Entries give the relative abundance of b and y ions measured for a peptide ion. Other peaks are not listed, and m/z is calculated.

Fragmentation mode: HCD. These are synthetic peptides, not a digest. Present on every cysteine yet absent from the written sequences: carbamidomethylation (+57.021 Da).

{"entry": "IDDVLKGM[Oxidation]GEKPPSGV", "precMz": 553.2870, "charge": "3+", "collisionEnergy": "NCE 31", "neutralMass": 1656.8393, "ions": {"118.09": [25, "y1"], "175.11": [21, "y2"], "229.12": [298, "b2"], "262.14": [15, "y3"], "344.15": [186, "b3"], "359.19": [80, "y4"], "443.21": [110, "b4"], "456.25": [726, "y5"], "487.73": [8, "y10(2+)"], "551.78": [390, "y11(2+)"], "556.30": [11, "b5"], "584.34": [105, "y6"], "608.32": [450, "y12(2+)"], "650.33": [11, "b12(2+)"], "657.86": [198, "y13(2+)"], "713.38": [24, "y7"], "715.37": [575, "y14(2+)"], "742.38": [14, "b14(2+)"], "770.40": [127, "y8"], "770.89": [8, "b15(2+)"], "772.88": [1000, "y15(2+)"], "917.44": [54, "y9"], "974.46": [424, "y10"], "1102.56": [81, "y11"], "1215.64": [16, "y12"]}}

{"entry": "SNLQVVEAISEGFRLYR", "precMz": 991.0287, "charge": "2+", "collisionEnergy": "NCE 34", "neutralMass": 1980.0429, "ions": {"175.12": [759, "y1"], "202.08": [1000, "b2"], "315.17": [713, "b3"], "338.18": [65, "y2"], "443.22": [508, "b4"], "451.27": [145, "y3"], "542.29": [367, "b5"], "570.81": [60, "y9(2+)"], "606.33": [478, "y10(2+)"], "641.36": [103, "b6"], "670.85": [165, "y11(2+)"], "720.39": [97, "y12(2+)"], "769.92": [145, "y13(2+)"], "770.40": [142, "b7"], "811.46": [332, "y6"], "833.95": [189, "y14(2+)"], "841.44": [167, "b8"], "890.49": [164, "y15(2+)"], "1027.53": [173, "y8"], "1140.62": [96, "y9"], "1211.65": [214, "y10"], "1340.70": [182, "y11"], "1439.76": [218, "y12"], "1779.98": [100, "y15"], "1806.94": [136, "b16"]}}

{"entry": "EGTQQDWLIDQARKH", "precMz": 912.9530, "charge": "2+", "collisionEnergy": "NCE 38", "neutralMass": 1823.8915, "ions": {"156.08": [975, "y1"], "187.07": [117, "b2"], "284.17": [102, "y2"], "416.18": [131, "b4"], "440.27": [130, "y3"], "511.31": [188, "y4"], "639.37": [1000, "y5"], "754.40": [637, "y6"], "867.48": [759, "y7"], "980.56": [502, "y8"], "1166.64": [546, "y9"], "1281.67": [391, "y10"], "1409.73": [214, "y11"]}}

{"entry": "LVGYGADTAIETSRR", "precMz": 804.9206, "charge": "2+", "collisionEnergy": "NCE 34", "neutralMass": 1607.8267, "ions": {"175.12": [358, "y1"], "213.16": [254, "b2"], "270.18": [290, "b3"], "416.74": [46, "y7(2+)"], "418.25": [27, "y3"], "433.24": [18, "b4"], "467.26": [1000, "y8(2+)"], "490.27": [14, "b5"], "519.30": [129, "y4"], "524.77": [43, "y9(2+)"], "560.29": [47, "y10(2+)"], "588.80": [110, "y11(2+)"], "648.34": [69, "y5"], "670.33": [150, "y12(2+)"], "698.84": [503, "y13(2+)"], "748.38": [226, "y14(2+)"], "761.43": [54, "y6"], "832.46": [58, "y7"], "848.41": [14, "b9"], "933.51": [179, "y8"], "961.50": [19, "b10"], "1048.54": [47, "y9"], "1176.60": [97, "y11"], "1339.66": [30, "y12"], "1396.68": [80, "y13"], "1434.72": [40, "b14"]}}

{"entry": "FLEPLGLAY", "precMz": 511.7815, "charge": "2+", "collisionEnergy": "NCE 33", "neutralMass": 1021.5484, "ions": {"182.08": [1000, "y1"], "253.12": [372, "y2"], "261.16": [140, "b2"], "390.20": [44, "b3"], "600.34": [33, "b5"], "633.36": [44, "y6"], "657.36": [285, "b6"], "770.44": [115, "b7"], "841.48": [48, "b8"]}}

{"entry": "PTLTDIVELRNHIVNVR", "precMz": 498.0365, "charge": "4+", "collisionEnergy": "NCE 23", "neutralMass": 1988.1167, "ions": {"175.12": [31, "y1"], "199.11": [241, "b2"], "300.70": [107, "y5(2+)"], "374.23": [103, "y9(3+)"], "388.23": [203, "y3"], "417.24": [63, "y10(3+)"], "450.27": [102, "y11(3+)"], "463.92": [188, "b12(3+)"], "487.30": [704, "y4"], "487.96": [231, "y12(3+)"], "501.62": [330, "b13(3+)"], "526.30": [61, "y13(3+)"], "528.27": [272, "b5"], "534.64": [56, "b14(3+)"], "559.98": [332, "y14(3+)"], "560.84": [163, "y9(2+)"], "569.83": [35, "b10(2+)"], "597.68": [821, "y15(3+)"], "600.38": [43, "y5"], "625.36": [1000, "y10(2+)"], "631.36": [503, "y16(3+)"], "641.35": [225, "b6"], "674.89": [334, "y11(2+)"], "695.38": [503, "b12(2+)"], "788.95": [126, "y13(2+)"], "839.47": [210, "y14(2+)"]}}

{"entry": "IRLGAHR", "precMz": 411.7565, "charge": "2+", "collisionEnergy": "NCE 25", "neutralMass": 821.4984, "ions": {"175.12": [999, "y1"], "270.19": [93, "b2"], "324.70": [40, "b6(2+)"], "355.21": [46, "y6(2+)"], "383.21": [49, "y3"], "440.24": [129, "y4"], "511.34": [47, "b5"], "553.32": [453, "y5"], "648.39": [1000, "b6"]}}

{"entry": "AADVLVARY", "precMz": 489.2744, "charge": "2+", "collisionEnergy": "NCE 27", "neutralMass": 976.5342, "ions": {"143.08": [218, "b2"], "182.08": [93, "y1"], "258.11": [537, "b3"], "311.19": [13, "y5(2+)"], "338.18": [40, "y2"], "357.18": [191, "b4"], "360.72": [14, "y6(2+)"], "398.74": [4, "b8(2+)"], "409.22": [256, "y3"], "418.24": [3, "y7(2+)"], "470.26": [97, "b5"], "508.29": [640, "y4"], "569.33": [20, "b6"], "621.37": [1000, "y5"], "720.44": [227, "y6"], "796.47": [35, "b8"], "835.47": [488, "y7"], "906.50": [46, "y8"]}}

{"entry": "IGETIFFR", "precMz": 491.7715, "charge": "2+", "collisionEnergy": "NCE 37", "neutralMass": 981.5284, "ions": {"171.11": [207, "b2"], "175.12": [215, "y1"], "291.67": [8, "y4(2+)"], "300.16": [40, "b3"], "322.19": [101, "y2"], "401.20": [37, "b4"], "469.26": [290, "y3"], "582.34": [191, "y4"], "683.39": [369, "y5"], "812.43": [206, "y6"], "869.45": [1000, "y7"]}}

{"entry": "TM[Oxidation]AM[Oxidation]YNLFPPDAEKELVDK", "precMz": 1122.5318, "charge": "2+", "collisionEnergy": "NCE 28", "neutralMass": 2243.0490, "ions": {"147.11": [12, "y1"], "249.09": [36, "b2"], "262.14": [73, "y2"], "320.13": [44, "b3"], "361.21": [51, "y3"], "467.16": [85, "b4"], "474.29": [19, "y4"], "603.33": [15, "y5"], "630.23": [57, "b5"], "731.43": [14, "y6"], "744.27": [62, "b6"], "857.35": [127, "b7"], "931.51": [81, "y8"], "962.97": [12, "y16(2+)"], "998.49": [75, "y17(2+)"], "1004.42": [211, "b8"], "1049.48": [47, "b18(2+)"], "1143.59": [75, "y10"], "1240.64": [1000, "y11"], "1387.71": [163, "y12"], "1500.79": [34, "y13"], "1614.84": [38, "y14"]}}

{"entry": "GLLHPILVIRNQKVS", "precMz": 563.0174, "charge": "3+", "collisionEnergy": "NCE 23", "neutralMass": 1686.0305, "ions": {"106.05": [63, "y1"], "171.11": [67, "b2"], "205.12": [131, "y2"], "284.20": [68, "b3"], "421.26": [346, "b4"], "461.27": [21, "y4"], "631.39": [23, "b6"], "633.90": [1000, "y11(2+)"], "677.92": [66, "b12(2+)"], "702.43": [374, "y12(2+)"], "741.97": [434, "b13(2+)"], "744.48": [32, "b7"], "758.97": [134, "y13(2+)"]}}